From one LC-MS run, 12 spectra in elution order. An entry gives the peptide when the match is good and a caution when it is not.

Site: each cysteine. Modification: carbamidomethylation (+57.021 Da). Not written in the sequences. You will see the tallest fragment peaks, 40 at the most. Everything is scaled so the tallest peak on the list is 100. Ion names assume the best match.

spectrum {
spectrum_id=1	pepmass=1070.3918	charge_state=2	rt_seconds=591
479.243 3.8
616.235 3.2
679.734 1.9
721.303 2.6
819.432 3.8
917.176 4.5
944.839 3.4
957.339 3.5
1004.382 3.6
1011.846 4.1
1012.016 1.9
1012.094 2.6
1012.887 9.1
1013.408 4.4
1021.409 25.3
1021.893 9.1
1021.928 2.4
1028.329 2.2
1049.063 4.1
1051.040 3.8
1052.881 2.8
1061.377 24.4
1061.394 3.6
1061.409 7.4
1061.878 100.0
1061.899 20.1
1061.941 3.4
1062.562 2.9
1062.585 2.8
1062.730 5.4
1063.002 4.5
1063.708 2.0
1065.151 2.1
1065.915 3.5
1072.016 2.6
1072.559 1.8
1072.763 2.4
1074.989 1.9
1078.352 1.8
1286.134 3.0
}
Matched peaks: b6 (616.235), y6 (721.303), precursor-H3PO4²⁺ (1021.409), precursor-H2O²⁺ (1061.377), precursor-NH3²⁺ (1061.878)
Hits:
1. QNGSNDSDRYS(+79.97)DNEEDSK (confidence 25%)
2. QNGSNDSDRY(+79.97)SDNEEDSK (confidence 15%)
3. QNGSNDS(+79.97)DRYSDNEEDSK (confidence 15%)

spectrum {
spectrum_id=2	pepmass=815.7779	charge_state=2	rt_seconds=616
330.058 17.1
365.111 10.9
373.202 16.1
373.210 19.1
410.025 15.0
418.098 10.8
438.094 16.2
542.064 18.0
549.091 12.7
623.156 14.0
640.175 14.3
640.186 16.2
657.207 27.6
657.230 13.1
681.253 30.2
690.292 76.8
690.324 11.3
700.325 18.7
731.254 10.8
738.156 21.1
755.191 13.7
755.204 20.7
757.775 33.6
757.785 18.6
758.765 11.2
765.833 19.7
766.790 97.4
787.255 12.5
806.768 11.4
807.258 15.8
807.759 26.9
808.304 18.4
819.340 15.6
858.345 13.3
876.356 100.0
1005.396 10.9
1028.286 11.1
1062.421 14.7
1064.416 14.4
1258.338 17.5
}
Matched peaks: y3 (373.210), b7-H3PO4 (657.207), y13-H3PO4²⁺ (681.253), y6 (690.292), b7-NH3 (738.156), b7 (755.191), precursor-H3PO4²⁺ (766.790), y14²⁺ (787.255), precursor-H2O²⁺ (806.768), precursor-NH3²⁺ (807.258), precursor-NH3²⁺ M+1 (807.759), y7 (819.340), y8-H2O (858.345), y8 (876.356), y9 (1005.396), b10 (1028.286), y10 (1062.421), b12 (1258.338)
Hits:
1. GNDS(+79.97)DGEGESDDPEK (confidence 99%)
Matched intensity: 60% | Bond coverage: 8 of 14 | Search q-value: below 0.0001 | Protein's organism: Homo sapiens | Order taken from the database: N2-D5, P13-K15

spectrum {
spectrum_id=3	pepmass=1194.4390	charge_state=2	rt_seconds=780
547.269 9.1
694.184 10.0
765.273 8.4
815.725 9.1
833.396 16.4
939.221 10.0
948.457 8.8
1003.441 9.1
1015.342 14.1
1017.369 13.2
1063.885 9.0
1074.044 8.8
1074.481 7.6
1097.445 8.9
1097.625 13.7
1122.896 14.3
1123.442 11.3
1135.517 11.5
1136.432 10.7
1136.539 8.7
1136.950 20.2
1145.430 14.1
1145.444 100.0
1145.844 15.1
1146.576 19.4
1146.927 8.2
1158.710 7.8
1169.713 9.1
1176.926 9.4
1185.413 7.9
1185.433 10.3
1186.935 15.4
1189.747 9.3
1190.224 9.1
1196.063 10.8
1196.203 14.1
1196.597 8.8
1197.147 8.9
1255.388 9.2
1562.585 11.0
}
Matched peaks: b6 (547.269), y7 (833.396), y17²⁺ (1015.342), precursor-H3PO4²⁺ (1145.444), precursor-H2O²⁺ (1185.433)
Hits:
1. TGVTSTS(+79.97)DS(+79.97)EEEGDDQEGEKK (confidence 30%)
2. TGVTS(+79.97)TSDS(+79.97)EEEGDDQEGEKK (confidence 5%)

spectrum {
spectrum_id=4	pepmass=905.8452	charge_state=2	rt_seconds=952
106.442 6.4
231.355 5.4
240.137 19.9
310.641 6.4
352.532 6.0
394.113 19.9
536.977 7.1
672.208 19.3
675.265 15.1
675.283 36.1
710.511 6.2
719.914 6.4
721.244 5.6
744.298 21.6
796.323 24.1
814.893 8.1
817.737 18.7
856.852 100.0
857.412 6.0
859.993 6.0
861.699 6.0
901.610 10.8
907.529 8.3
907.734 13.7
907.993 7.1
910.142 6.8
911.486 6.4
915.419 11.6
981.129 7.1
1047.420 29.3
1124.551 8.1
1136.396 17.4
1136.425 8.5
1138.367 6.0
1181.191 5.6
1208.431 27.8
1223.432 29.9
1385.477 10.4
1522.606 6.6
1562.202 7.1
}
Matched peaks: b6 (675.283), b7-H2O (744.298), precursor-H3PO4²⁺ (856.852), y9 (1136.396), b11-NH3 (1208.431), y10 (1223.432)
Hits:
1. TPTCQSSTDCSPY(+79.97)AR (confidence 50%)
2. TPTCQSSTDCS(+79.97)PYAR (confidence 5%)

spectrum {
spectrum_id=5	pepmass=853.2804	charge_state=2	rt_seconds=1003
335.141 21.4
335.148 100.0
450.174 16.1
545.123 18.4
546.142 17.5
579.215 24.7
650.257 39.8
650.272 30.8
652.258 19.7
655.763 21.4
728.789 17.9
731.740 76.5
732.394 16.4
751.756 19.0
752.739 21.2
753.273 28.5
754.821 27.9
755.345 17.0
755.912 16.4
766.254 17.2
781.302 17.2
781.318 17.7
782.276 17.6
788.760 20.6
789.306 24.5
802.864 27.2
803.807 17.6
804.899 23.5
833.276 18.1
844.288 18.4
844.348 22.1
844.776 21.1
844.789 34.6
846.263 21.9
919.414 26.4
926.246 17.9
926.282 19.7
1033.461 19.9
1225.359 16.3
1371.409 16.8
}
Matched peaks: y2 (335.148), y3 (450.174), internal GY(+79.97)ED (545.123), y4 (579.215), y5 (650.257), y11²⁺ (731.740), y6 (781.302), y12²⁺ (788.760), precursor-NH3²⁺ (844.776), b11 (1371.409)
Hits:
1. (+42.01)-SNGY(+79.97)EDHMAEDCR (confidence 90%)
Matched intensity: 36% | Bond coverage: 7 of 12 | Protein's organism: Homo sapiens | Order taken from the database: G3-H7, C12-R13

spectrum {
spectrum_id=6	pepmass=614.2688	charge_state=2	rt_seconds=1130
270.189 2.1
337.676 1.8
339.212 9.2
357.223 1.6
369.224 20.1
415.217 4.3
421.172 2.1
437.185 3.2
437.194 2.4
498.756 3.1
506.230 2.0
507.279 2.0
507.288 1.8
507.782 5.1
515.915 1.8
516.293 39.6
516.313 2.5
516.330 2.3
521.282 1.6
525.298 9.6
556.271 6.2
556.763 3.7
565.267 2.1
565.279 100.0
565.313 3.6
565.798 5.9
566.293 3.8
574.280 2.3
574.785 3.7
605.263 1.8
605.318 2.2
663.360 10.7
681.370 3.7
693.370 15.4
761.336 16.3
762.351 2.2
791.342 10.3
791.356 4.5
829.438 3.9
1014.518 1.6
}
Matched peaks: b2 (270.189), b3-H3PO4 (339.212), y3 (369.224), b3 (437.194), precursor-H3PO4²⁺ (565.279), precursor-H2O²⁺ (605.263), y7-H3PO4 (693.370), b7-H3PO4 (761.336), y7 (791.342)
Hits:
1. RLS(+79.97)PSAS(+79.97)PPR (confidence 85%)
2. RLS(+79.97)PS(+79.97)ASPPR (confidence 5%)
Matched intensity: 55% | Bond coverage: 3 of 9 | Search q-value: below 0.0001 | Protein's organism: Homo sapiens | Order taken from the database: R1-L2, P4-S7, P8-R10

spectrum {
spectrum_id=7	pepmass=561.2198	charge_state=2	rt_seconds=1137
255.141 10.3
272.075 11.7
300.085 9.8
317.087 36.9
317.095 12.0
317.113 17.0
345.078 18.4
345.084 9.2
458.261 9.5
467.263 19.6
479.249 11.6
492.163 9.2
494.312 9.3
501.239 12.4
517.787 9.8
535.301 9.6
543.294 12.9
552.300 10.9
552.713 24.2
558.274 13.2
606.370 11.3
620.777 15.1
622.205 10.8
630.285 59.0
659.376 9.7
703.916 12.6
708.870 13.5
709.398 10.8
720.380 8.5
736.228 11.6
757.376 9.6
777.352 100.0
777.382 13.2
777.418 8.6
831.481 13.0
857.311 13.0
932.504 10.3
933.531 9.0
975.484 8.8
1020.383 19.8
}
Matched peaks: a2 (317.087), b2 (345.084), y4 (501.239), y5 (630.285), b5 (736.228), y6 (777.352), y7 (1020.383)
Hits:
1. TY(+79.97)FEDNPR (confidence 98%)
Matched intensity: 39% | Bond coverage: 5 of 7 | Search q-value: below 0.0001 | Protein's organism: Homo sapiens | Order taken from the database: N6-R8

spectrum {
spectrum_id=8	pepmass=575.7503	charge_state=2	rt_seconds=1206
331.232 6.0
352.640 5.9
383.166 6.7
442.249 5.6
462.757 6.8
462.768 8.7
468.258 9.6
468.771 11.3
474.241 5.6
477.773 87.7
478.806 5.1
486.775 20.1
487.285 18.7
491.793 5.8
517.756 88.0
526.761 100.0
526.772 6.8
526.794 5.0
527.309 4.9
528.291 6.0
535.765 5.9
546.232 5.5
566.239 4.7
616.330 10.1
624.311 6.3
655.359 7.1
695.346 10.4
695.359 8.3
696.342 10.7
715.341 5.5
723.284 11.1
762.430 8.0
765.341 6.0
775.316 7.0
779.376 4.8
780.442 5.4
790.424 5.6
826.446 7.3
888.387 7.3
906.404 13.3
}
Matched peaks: y3 (331.232), b4-H3PO4 (468.258), y5-H3PO4 (487.285), precursor-H3PO4²⁺ (526.761), b4 (566.239), y6-H3PO4 (616.330), b8-H3PO4 (906.404)
Hits:
1. RLS(+79.97)ESS(+79.97)ALK (confidence 65%)
2. RLS(+79.97)ES(+79.97)SALK (confidence 30%)
Protein's organism: Homo sapiens

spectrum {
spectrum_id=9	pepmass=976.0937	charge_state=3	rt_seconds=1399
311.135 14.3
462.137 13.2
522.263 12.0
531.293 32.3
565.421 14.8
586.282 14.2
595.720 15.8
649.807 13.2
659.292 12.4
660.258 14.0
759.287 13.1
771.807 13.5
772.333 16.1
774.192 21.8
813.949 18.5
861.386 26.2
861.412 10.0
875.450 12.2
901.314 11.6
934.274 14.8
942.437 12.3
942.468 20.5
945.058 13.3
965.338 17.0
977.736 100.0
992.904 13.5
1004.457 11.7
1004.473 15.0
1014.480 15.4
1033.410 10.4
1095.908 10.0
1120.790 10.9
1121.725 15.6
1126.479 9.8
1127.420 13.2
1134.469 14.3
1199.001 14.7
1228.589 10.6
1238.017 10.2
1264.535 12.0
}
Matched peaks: y10²⁺ (522.263), y5 (531.293), y11²⁺ (586.282), y13-NH3²⁺ (649.807), b7 (901.314), y9 (942.468), y21-H2O²⁺ (1004.473), y22-NH3²⁺ (1126.479), y12 (1228.589)
Hits:
1. VTEAPCY(+79.97)PGAPSTEASGQTGPQEPTSAR (confidence 50%)

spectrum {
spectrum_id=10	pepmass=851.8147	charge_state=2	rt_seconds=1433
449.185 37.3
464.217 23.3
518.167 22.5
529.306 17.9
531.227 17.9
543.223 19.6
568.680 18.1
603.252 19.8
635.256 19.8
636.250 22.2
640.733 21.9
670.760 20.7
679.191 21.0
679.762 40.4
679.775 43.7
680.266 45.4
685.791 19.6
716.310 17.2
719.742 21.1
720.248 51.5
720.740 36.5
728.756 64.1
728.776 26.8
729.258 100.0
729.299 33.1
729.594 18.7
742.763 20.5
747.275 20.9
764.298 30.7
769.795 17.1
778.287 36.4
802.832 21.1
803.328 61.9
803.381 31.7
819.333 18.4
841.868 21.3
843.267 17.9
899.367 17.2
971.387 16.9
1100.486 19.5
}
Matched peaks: y4 (449.185), b10-H3PO4²⁺ (543.223), y6 (635.256), b13-H3PO4²⁺ (679.762), b13-H3PO4²⁺ M+1 (680.266), b13-H2O²⁺ (719.742), b13-NH3²⁺ (720.248), b13²⁺ (728.756), b13²⁺ M+1 (729.258), b14-H3PO4²⁺ (729.299), b14²⁺ (778.287), precursor-H3PO4²⁺ (802.832)
Hits:
1. GSNYHLS(+79.97)DNDASDVE (confidence 75%)
2. GS(+79.97)NYHLSDNDASDVE (confidence 10%)
Protein's organism: Homo sapiens

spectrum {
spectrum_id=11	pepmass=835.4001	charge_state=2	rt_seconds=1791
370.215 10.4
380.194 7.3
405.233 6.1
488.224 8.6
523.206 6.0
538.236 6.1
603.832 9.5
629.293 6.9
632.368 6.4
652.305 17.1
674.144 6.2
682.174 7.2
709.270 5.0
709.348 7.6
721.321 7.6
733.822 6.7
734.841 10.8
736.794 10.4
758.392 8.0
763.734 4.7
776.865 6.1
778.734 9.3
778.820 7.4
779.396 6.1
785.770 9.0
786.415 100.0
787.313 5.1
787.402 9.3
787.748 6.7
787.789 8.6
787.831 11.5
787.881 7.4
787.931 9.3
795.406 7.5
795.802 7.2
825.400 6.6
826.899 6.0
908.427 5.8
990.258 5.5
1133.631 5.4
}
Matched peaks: b3 (370.215), b6 (629.293), y6 (632.368), precursor-H3PO4²⁺ (786.415), precursor-NH3²⁺ (826.899)
Hits:
1. RVNSGDT(+79.97)EVGSSLLR (confidence 30%)
2. RVNS(+79.97)GDTEVGSSLLR (confidence 25%)

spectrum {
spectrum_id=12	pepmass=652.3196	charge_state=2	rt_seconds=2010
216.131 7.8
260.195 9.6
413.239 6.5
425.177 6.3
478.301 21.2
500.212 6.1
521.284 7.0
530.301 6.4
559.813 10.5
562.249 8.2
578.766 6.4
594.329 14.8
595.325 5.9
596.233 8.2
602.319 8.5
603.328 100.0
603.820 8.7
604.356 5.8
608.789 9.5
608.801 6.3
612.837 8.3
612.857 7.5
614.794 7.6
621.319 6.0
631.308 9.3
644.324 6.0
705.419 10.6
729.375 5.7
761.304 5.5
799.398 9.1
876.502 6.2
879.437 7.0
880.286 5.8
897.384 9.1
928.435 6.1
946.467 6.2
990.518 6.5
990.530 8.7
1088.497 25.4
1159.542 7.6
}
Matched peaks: b2 (216.131), y2 (260.195), y4 (478.301), y10-H3PO4²⁺ (559.813), precursor-H3PO4²⁺ (603.328), y10²⁺ (608.801), y6 (705.419), b8-H3PO4 (799.398), b8 (897.384), b9-H3PO4 (946.467), y9-H3PO4 (990.530), y9 (1088.497)
Hits:
1. SKS(+79.97)TDNLAFLK (confidence 65%)
2. SKST(+79.97)DNLAFLK (confidence 30%)
Protein's organism: Homo sapiens

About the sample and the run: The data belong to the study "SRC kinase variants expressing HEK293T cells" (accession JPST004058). The sample derives from Homo sapiens. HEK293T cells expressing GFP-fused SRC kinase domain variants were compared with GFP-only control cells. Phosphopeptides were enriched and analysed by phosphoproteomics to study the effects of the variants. Conditions of this sample: strain: HEK293T; material: cell lysate; extract: TiO2 phosphopeptide enrichment. Digested with trypsin.